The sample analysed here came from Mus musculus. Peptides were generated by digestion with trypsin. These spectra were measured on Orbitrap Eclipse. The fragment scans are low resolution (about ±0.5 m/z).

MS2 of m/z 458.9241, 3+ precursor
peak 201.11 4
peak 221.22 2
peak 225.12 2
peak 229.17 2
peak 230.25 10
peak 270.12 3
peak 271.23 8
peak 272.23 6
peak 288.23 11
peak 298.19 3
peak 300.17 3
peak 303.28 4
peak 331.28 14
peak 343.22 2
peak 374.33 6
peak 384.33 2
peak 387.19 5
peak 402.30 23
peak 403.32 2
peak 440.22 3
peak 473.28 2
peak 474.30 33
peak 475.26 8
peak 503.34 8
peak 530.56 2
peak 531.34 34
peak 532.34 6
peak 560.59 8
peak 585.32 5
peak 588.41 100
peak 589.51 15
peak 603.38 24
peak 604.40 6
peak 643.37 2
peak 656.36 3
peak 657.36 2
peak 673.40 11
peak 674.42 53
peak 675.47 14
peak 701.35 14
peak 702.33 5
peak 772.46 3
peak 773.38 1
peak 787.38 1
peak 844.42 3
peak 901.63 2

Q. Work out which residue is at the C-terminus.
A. Arginine, i.e. R.

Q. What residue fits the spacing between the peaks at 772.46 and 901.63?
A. That is a gap of 129.17, so it matches glutamate (E) (residue mass 129.04).

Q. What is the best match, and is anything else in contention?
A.
* [TMT6plex]-TAEGIAEWLR	confident

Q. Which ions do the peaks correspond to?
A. 288.23 is y2; 474.30 is y3; 603.38 is y4; 674.42 is y5; 844.42 is y7; 331.28 is b1; 402.30 is b2; 531.34 is b3; 588.41 is b4; 701.35 is b5; 772.46 is b6; 901.63 is b7; 271.23 is y2-17; 585.32 is y4-18; 656.36 is y5-18; 303.28 is a1; 374.33 is a2; 503.34 is a3; 673.40 is a5; 403.32 is b2 iso1; 475.26 is y3 iso1; 532.34 is b3 iso1; 589.51 is b4 iso1; 604.40 is y4 iso1; 675.47 is y5 iso1; 702.33 is b5 iso1; 773.38 is b6 iso1